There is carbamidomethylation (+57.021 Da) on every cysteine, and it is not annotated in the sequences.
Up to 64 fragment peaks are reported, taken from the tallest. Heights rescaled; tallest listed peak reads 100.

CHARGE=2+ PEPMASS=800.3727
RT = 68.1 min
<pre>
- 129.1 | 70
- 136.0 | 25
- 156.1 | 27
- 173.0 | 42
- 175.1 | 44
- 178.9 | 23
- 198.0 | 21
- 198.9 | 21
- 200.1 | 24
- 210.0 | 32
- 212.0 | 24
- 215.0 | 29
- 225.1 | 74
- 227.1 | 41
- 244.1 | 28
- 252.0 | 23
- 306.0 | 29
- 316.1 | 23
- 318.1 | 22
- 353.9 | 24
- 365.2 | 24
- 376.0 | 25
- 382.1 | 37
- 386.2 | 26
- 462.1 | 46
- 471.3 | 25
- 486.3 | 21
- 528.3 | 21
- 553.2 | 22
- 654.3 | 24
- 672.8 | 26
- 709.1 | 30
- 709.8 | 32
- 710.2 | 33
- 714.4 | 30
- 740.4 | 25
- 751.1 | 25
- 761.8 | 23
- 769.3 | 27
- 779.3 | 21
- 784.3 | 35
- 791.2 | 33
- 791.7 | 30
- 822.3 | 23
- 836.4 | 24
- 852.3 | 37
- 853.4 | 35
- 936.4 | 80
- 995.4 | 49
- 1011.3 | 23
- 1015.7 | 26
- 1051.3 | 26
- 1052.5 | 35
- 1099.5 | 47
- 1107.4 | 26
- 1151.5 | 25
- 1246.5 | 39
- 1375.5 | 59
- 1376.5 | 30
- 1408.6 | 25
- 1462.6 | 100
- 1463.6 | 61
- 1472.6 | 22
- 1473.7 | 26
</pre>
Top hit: HSEFYNLFNCLR - near certain
Elemental formula: C72H102N20O20S | Theoretical neutral mass: 1598.7300 Da | Error: +0.5 ppm | Bonds covered: 8 of 11 | Precursor neutral mass: 1598.731 Da | Stretches of unproven order: F8-L11
Ion assignments: immonium Y (136.0) | y1 (175.1) | b2 (225.1) | b3 (353.9) | y5 (709.1) | precursor-H2O^2+ (791.2) | y6 (822.3) | y7 (936.4) | y8 (1099.5) | y9 (1246.5) | y10 (1375.5) | y10 13C (1376.5) | b11-NH3 (1408.6) | y11 (1462.6) | y11 13C (1463.6)

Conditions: For digestion, trypsin was used. Ions fragmented via HCD. MS2 resolution: low (0.5 m/z tolerance).